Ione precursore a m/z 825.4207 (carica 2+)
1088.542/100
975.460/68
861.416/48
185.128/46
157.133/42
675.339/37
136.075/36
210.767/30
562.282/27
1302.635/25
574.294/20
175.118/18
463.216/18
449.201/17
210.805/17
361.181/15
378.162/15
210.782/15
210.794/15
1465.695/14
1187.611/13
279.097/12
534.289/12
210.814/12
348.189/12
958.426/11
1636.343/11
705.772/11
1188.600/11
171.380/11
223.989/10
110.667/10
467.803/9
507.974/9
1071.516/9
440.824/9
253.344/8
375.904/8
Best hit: AIYDVINWTNVADR (very high)
Mods: none; Formula: C74H112N20O23; Precursor error: +3.6 ppm; Matched intensity: 74%; Bonds covered: 10 of 13; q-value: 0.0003; Observed mass: 1648.827 Da
Ions assigned:
- y1 +R, 175.118
- y3 +AD, 361.181
- y5 +NV, 574.294
- y6 +T, 675.339
- y7 +W, 861.416
- y8 +N, 975.460
- y9 +I, 1088.542
- y10 +V, 1187.611
- y11 +D, 1302.635
- y12 +Y, 1465.695
- b2 +AI, 185.128
- b3 +Y, 348.189
- b4 +D, 463.216
- b5 +V, 562.282
- y8-NH3, 958.426
- y9-NH3, 1071.516
- a2, 157.133
- a5, 534.289
- int YD, 279.097
- int YDV, 378.162
- Imm-Y, 136.075

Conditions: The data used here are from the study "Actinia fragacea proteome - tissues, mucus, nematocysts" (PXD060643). In terms of species, the sample is from Actinia fragacea. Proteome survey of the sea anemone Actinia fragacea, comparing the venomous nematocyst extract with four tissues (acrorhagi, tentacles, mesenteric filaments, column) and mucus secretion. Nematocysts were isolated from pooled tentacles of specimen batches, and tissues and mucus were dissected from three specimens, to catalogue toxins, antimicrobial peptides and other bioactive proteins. Recorded for this sample: extract: SDT buffer protein extract, trypsin digest. The protein sample was treated with trypsin for digestion. Instrument of acquisition: Q Exactive HF.